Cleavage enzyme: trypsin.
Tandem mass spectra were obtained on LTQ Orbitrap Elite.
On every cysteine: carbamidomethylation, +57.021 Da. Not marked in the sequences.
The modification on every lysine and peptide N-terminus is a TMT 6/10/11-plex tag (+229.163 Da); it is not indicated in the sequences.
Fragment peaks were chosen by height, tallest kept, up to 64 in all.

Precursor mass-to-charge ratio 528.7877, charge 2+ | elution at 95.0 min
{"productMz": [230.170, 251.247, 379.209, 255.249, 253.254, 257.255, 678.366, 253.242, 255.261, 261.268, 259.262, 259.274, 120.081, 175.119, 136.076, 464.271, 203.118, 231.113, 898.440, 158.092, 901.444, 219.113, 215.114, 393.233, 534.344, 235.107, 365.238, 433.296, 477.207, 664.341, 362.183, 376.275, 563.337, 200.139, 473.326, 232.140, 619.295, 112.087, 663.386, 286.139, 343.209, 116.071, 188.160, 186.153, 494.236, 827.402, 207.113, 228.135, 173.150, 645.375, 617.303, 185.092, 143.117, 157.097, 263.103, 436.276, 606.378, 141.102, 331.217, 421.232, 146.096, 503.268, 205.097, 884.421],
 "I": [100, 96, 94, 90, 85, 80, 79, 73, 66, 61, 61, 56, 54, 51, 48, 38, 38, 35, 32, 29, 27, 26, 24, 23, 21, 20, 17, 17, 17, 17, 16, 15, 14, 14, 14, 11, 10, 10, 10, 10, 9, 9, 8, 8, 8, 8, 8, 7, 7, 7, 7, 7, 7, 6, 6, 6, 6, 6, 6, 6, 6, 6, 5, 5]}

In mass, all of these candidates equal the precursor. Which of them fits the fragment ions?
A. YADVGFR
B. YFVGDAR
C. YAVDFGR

The answer is YAVDFGR, option C. b and y ions that find a matching peak: 6 for A, 3 for B and 9 for C.

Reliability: 99%
Fragment annotation: 112.087 (immonium R-NH3), 120.081 (immonium F), 136.076 (immonium Y), 158.092 (y1-NH3), 175.119 (y1), 215.114 (y2-NH3), 230.170 (tag ion), 232.140 (y2), 286.139 (internal-AVD), 362.183 (y3-NH3), 365.238 (a1), 379.209 (y3), 393.233 (b1), 436.276 (a2), 464.271 (b2), 477.207 (y4-NH3), 494.236 (y4), 563.337 (b3), 664.341 (y6), 678.366 (b4)